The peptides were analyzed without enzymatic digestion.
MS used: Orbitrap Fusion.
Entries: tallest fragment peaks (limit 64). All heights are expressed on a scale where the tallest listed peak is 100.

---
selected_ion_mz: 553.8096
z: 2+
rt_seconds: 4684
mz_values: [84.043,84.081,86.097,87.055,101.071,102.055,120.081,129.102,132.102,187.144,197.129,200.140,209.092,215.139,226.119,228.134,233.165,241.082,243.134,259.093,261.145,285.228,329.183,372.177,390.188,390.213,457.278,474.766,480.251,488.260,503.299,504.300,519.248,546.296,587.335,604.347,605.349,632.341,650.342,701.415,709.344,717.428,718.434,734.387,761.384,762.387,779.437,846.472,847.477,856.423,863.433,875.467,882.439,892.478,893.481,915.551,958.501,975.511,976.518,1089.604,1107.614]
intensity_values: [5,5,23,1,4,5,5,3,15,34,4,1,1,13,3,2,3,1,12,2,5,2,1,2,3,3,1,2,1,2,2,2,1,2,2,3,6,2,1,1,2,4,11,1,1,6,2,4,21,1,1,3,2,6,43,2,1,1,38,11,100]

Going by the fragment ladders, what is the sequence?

Neutral precursor mass: 1105.605 Da, from m/z 553.8096 at charge 2+.

y series (read from the C-terminus; start 19.018, water plus a proton):
y1 132.102: +113.084 = L/I
y2 261.145: +129.043 = E
y3 390.188: +129.043 = E
y5 650.342: +260.154 = a gap consistent with F + L/I
y7 892.478: +242.136 = a gap consistent with E + L/I, or K + N
What is left from the last y ion to MH+: 214.13 = a gap consistent with L/I + T

The b ions, taken from the N-terminus, build up from a proton (1.007):
b2 215.139: +214.132 = a gap consistent with L/I + T
b3 329.183: +114.044 = N
b4 457.278: +128.095 = K
b5 604.347: +147.069 = F
b6 717.428: +113.081 = L/I
b7 846.472: +129.044 = E
b8 975.511: +129.039 = E
From the last b ion to the whole peptide (MH+, less water): 113.09 = L/I

From these steps alone: <gap 214.132>NKFLEEL. L stands for leucine or isoleucine, which have the same mass.

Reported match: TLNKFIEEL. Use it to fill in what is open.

TL accounts for the 214.132 gap (calc. 214.132).
Calculated mass 1105.602 Da; observed 1105.605 Da.

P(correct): 0.99
Fragment ions:
132.102 → y_1
261.145 → y_2
390.188 → y_3
650.342 → y_5
892.478 → y_7
215.139 → b_2
329.183 → b_3
457.278 → b_4
604.347 → b_5
717.428 → b_6
846.472 → b_7
975.511 → b_8
488.260 → b_8++
243.134 → y_2-H2O
372.177 → y_3-H2O
197.129 → b_2-H2O
958.501 → b_8-NH3
187.144 → a_2
390.213 → int NKF
503.299 → int LNKF
519.248 → int FIEE
84.043 → imm E-H2O
84.081 → imm K-NH3
86.097 → imm L/I
87.055 → imm N
102.055 → imm E
120.081 → imm F